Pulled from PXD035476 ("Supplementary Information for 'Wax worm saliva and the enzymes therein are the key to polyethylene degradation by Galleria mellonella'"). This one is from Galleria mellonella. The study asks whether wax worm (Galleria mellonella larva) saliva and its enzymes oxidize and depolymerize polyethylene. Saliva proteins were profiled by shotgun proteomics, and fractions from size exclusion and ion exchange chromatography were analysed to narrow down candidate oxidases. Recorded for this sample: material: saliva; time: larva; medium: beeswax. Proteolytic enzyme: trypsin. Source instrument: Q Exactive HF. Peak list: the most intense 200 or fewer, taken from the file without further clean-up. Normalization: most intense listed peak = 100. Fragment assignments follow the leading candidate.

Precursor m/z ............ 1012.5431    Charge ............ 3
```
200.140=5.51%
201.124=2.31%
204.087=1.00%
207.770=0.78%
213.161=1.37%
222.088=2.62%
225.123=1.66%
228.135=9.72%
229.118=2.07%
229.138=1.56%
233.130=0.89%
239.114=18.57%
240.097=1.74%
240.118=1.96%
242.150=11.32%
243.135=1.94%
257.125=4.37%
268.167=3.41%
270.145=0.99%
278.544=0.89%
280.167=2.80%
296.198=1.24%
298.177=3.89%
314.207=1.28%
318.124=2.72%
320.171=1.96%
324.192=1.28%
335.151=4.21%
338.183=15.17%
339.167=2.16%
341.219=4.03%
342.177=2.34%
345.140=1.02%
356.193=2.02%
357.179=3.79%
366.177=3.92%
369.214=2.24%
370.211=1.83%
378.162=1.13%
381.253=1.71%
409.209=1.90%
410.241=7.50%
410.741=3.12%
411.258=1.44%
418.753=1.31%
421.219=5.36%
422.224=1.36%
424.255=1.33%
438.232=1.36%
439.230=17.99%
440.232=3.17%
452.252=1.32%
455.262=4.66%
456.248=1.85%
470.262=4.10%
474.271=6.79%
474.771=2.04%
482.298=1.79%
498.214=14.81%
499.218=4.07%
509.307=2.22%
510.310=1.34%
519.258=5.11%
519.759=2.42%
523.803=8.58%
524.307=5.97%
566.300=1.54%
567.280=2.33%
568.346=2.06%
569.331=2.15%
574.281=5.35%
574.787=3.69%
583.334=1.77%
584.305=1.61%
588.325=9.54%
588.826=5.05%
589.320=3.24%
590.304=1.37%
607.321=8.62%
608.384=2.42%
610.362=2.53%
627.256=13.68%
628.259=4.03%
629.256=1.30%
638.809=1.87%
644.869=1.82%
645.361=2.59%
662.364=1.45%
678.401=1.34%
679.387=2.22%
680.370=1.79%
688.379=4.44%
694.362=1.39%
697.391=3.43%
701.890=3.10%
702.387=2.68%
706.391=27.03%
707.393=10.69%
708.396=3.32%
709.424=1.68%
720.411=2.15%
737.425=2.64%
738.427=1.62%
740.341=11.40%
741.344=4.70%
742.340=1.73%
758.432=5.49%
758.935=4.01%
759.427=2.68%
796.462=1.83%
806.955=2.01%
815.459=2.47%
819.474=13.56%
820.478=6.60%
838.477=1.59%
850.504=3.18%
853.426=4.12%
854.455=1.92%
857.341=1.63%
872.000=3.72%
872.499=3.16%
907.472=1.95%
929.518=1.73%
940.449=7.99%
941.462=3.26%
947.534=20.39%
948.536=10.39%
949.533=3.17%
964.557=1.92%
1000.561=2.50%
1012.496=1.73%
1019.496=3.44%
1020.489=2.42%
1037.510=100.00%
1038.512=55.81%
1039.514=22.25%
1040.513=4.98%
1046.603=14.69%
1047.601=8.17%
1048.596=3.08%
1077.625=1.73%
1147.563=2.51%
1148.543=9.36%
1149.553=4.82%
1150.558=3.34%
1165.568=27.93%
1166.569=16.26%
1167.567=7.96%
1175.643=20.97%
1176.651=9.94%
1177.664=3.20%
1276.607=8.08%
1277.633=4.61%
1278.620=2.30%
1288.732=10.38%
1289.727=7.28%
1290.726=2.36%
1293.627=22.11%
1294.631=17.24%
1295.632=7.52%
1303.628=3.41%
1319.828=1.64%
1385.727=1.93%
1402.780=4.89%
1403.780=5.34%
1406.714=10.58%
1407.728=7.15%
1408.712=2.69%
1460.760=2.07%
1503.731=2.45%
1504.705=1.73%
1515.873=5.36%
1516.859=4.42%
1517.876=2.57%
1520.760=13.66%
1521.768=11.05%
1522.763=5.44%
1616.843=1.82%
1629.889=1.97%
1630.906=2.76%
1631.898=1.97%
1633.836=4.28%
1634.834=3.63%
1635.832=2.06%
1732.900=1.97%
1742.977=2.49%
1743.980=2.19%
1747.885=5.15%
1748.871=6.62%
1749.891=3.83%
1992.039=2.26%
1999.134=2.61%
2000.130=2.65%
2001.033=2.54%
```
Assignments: 335.151 [y2 +C(cam)R] | 498.214 [y3 +Y] | 627.256 [y4 +E] | 740.341 [y5 +L] | 853.426 [y6 +L] | 940.449 [y7 +S] | 1037.510 [y8 +P] | 519.258 [y8 2+] | 1165.568 [y9 +Q] | 1293.627 [y10 +Q] | 1406.714 [y11 +L] | 1520.760 [y12 +N] | 1633.836 [y13 +L] | 1747.885 [y14 +N] | 239.114 [b2 +TH] | 338.183 [b3 +V] | 439.230 [b4 +T] | 607.321 [b6 +PA] | 706.391 [b7 +V] | 819.474 [b8 +L] | 410.241 [b8 2+] | 947.534 [b9 +Q] | 474.271 [b9 2+] | 1046.603 [b10 +V] | 523.803 [b10 2+] | 1175.643 [b11 +E] | 588.325 [b11 2+] | 1288.732 [b12 +I] | 644.869 [b12 2+] | 1402.780 [b13 +N] | 701.890 [b13 2+] | 758.432 [b14 2+ +L] | 1629.889 [b15 +N] | 815.459 [b15 2+] | 1742.977 [b16 +L] | 872.000 [b16 2+] | 318.124 [y2-NH3] | 1019.496 [y8-H2O] | 1147.563 [y9-H2O] | 1148.543 [y9-NH3] | 574.281 [y9-H2O 2+] | 1276.607 [y10-NH3] | 638.809 [y10-NH3 2+] | 1503.731 [y12-NH3] | 320.171 [b3-H2O] | 421.219 [b4-H2O] | 688.379 [b7-H2O] | 929.518 [b9-H2O] | 200.140 [int. QV-CO] | 201.124 [int. VT] | 213.161 [int. VL] | 225.123 [int. EI-H2O] | 228.135 [int. QV] | 229.118 [int. VE] | 242.150 [int. LQ] | 243.135 [int. EI] | 257.125 [int. QQ] | 268.167 [int. PAV] | 270.145 [int. TPA] | 280.167 [int. VTP-H2O] | 296.198 [int. SLL-H2O] | 298.177 [int. VTP] | 314.207 [int. SLL] | 339.167 [int. QVE-H2O] | 341.219 [int. VLQ] | 342.177 [int. NLN] | 356.193 [int. NLQ] | 357.179 [int. QVE] | 369.214 [int. VTPA] | 370.211 [int. LQQ] | 381.253 [int. PAVL] | 411.258 [int. PSLL] | 455.262 [int. INLN] | 456.248 [int. VEIN] | 470.262 [int. LQVE] | 509.307 [int. PAVLQ] | 229.138 [int. QV 13C] | 240.118 [b2 13C] | 410.741 [b8 2+ 13C] | 422.224 [b4-H2O 13C] | 440.232 [b4 13C] | 474.771 [b9 2+ 13C] | 499.218 [y3 13C] | 510.310 [int. PAVLQ 13C] | 519.759 [y8 2+ 13C] | 524.307 [b10 2+ 13C] | 574.787 [y9-H2O 2+ 13C] | 588.826 [b11 2+ 13C] | 628.259 [y4 13C] | 702.387 [b13 2+ 13C] | 707.393 [b7 13C] | 708.396 [b7 13C2] | 741.344 [y5 13C] | 758.935 [b14 2+ 13C] | 820.478 [b8 13C] | 872.499 [b16 2+ 13C] | 948.536 [b9 13C] | 949.533 [b9 13C2] | 1038.512 [y8 13C] | 1039.514 [y8 13C2] | 1040.513 [y8 13C3] | 1047.601 [b10 13C] | 1048.596 [b10 13C2] | 1149.553 [y9-NH3 13C] | 1150.558 [y9-NH3 13C2] | 1166.569 [y9 13C] | 1167.567 [y9 13C2] | 1176.651 [b11 13C] | 1177.664 [b11 13C2] | 1289.727 [b12 13C] | 1290.726 [b12 13C2] | 1294.631 [y10 13C] | 1295.632 [y10 13C2] | 1403.780 [b13 13C] | 1407.728 [y11 13C] | 1521.768 [y12 13C] | 1522.763 [y12 13C2] | 1630.906 [b15 13C] | 1631.898 [b15 13C2] | 1634.834 [y13 13C] | 1635.832 [y13 13C2] | 1743.980 [b16 13C]
Assignment: THVTPAVLQVEINLNLQQPSLLEYC(cam)R (0.99)
Chemical formula: C134H219N37O41S
Matched intensity: 85%
Bonds covered: 22 of 25
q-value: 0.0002
Taxon: Galleria mellonella